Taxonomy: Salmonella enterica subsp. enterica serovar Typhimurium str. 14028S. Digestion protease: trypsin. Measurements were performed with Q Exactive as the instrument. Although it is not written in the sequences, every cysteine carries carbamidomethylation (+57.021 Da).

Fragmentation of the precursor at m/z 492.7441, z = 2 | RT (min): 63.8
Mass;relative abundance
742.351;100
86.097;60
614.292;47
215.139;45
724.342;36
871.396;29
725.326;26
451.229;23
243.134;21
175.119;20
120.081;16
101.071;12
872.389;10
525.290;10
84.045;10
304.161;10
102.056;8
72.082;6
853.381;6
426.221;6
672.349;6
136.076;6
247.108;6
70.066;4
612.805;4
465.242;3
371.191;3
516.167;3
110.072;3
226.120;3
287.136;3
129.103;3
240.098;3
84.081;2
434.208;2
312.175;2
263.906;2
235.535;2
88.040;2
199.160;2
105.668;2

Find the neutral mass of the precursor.
Taking the proton mass 1.00728 off the m/z and then multiplying by 2 gives 983.474 Da.

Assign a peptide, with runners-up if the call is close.
LEQYFER - 99%

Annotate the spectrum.
175.12 [y1] | 304.16 [y2] | 451.23 [y3] | 614.29 [y4] | 742.35 [y5] | 871.40 [y6] | 243.13 [b2] | 371.19 [b3] | 287.14 [y2-NH3] | 434.21 [y3-NH3] | 724.34 [y5-H2O] | 725.33 [y5-NH3] | 853.38 [y6-H2O] | 215.14 [a2] | 84.05 [imm. E-H2O] | 86.10 [imm. L/I] | 101.07 [imm. Q] | 102.06 [imm. E] | 120.08 [imm. F] | 136.08 [imm. Y]

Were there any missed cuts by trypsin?
Missed sites: 0.